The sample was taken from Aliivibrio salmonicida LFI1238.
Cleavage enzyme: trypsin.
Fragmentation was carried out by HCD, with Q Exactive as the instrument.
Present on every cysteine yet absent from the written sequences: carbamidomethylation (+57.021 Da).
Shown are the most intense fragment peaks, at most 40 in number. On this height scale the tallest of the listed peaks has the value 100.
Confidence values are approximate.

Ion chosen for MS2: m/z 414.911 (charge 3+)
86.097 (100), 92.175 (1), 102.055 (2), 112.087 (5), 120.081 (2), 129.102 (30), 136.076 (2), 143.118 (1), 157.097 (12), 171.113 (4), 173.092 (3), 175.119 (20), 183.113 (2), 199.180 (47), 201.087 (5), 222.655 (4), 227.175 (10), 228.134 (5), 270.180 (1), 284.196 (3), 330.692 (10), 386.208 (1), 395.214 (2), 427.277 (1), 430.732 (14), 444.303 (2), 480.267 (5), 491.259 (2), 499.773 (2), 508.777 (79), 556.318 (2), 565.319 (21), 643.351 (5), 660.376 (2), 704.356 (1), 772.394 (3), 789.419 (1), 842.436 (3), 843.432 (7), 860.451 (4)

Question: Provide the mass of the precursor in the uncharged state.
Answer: The m/z less the proton mass (1.00728), all multiplied by 3, is 1241.711 Da.

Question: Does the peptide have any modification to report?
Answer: No, nothing to report.

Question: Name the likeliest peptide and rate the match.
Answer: LLGVAESEIRR, high, 99%

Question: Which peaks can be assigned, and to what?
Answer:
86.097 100 imm(L/I)
92.175 1 unknown
102.055 2 imm(E)
112.087 5 imm(R-NH3)
120.081 2 unknown
129.102 30 int GV-CO
136.076 2 unknown
143.118 1 int LG-CO
157.097 12 int GV
171.113 4 int LG
173.092 3 int AE-CO
175.119 20 y1
183.113 2 unknown
199.180 47 a2
201.087 5 int AE
222.655 4 y3++
227.175 10 b2
228.134 5 int GVA
270.180 1 int LGV
284.196 3 b3
330.692 10 y5++
386.208 1 y6-H2O++
395.214 2 y6++
427.277 1 y3-NH3
430.732 14 y7++
444.303 2 y3
480.267 5 y8++
491.259 2 unknown
499.773 2 y9-H2O++
508.777 79 y9++
556.318 2 y4-NH3
565.319 21 y10++
643.351 5 y5-NH3
660.376 2 y5
704.356 1 unknown
772.394 3 y6-NH3
789.419 1 y6
842.436 3 unknown
843.432 7 y7-NH3
860.451 4 y7

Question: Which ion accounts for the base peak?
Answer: At m/z 86.097 the ion is imm(L/I), which denotes the immonium ion of leucine or isoleucine.